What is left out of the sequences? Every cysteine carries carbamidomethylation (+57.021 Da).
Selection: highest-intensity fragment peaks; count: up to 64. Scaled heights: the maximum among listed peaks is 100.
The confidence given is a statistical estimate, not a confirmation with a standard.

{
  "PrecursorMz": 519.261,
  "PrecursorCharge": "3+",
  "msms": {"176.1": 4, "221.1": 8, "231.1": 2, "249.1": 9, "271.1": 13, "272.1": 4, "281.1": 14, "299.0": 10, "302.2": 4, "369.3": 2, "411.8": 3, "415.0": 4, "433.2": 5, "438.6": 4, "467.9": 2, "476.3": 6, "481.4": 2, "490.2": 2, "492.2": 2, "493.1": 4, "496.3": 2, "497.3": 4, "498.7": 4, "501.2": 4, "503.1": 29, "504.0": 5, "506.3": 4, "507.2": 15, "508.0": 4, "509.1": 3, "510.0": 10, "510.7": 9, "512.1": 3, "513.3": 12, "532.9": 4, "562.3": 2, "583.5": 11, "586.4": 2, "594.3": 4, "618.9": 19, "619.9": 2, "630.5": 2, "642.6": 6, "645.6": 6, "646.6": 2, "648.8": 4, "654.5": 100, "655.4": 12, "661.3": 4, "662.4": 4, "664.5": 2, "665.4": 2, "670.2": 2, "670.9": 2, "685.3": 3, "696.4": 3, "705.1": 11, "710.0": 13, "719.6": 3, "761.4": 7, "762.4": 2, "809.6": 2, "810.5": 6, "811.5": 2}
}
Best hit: FTAATLEHGMQPPR
How sure: high
Bonds covered: 10 of 13 | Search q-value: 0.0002 | Neutral mass: 1554.761 Da | Stretches of unproven order: G9-M10, P12-R14
Matched peaks: a2 221.1; b2-H2O 231.1; b2 249.1; y3 369.3; y7(2+) 411.8; y8(2+) 476.3; b5 492.2; y4 497.3; precursor-H2O(3+) 513.3; y9(2+) 532.9; y10(2+) 583.5; b11(2+) 594.3; y11(2+) 618.9; y12(2+) 654.5; y6 685.3; y13(2+) 705.1

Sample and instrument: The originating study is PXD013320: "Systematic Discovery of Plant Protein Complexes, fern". Sample source (organism): Ceratopteris richardii. Experimental condition: run type: fraction series; material: frond extract; extract: native extract, size exclusion chromatography. Enzyme: trypsin. These spectra were measured on Orbitrap Fusion. Fragment m/z values are accurate only to about 0.5.